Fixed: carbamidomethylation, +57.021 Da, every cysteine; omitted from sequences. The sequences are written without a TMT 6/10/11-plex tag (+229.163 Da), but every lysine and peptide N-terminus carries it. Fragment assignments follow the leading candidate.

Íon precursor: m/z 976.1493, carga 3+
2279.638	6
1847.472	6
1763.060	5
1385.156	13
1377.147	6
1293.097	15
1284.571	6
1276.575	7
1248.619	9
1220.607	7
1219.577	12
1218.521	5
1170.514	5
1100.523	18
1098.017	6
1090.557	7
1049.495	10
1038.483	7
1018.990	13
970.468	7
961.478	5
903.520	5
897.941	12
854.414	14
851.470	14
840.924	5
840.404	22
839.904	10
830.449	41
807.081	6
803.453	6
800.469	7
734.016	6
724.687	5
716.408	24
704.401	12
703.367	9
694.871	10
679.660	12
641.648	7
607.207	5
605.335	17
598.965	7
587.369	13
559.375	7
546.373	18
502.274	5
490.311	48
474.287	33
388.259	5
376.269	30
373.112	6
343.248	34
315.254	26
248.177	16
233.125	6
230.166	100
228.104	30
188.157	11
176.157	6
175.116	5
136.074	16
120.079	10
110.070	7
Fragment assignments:
mz,ion
376.269,y_1 +K
490.311,y_2 +N
605.335,y_3 +D
704.401,y_4 +V
851.470,y_5 +F
1248.619,y_8 +SFY
854.414,y_12 2+
343.248,b_1 +L
474.287,b_2 +M
587.369,b_3 +I
716.408,b_4 +E
830.449,b_5 +N
1090.557,b_7 +PY
839.904,b_12 2+
1038.483,b_15 2+ +SFY
315.254,a_1
559.375,a_3
970.468,prec-NH3 3+
120.079,imm(F)
136.074,imm(Y)
230.166,whole tag
Call: LMIENPYETRSDSFYFVDNK - secure
Chemical formula: C127[13C]8H202N28[15N]2O40S
Calculated monoisotopic mass: 2925.4624 Da
Error: -12.4 ppm
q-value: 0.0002
Protein: Protein unc-119 homolog B (Unc119b, Q8C4B4)
Position in protein: 217-236
Protein's organism: Mus musculus
Neutral mass: 2925.426 Da

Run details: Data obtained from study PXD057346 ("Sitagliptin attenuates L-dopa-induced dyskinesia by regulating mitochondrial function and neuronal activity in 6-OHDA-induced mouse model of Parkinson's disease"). The sample comes from Mus musculus. Conditions of this sample: run type: fraction series; material: striatum; mixed conditions: vehicle + L-dopa and sitagliptin + L-dopa; fraction: fraction 05. Protein cleavage by trypsin. Instrument: Orbitrap Exploris 240 (fragmentation by HCD).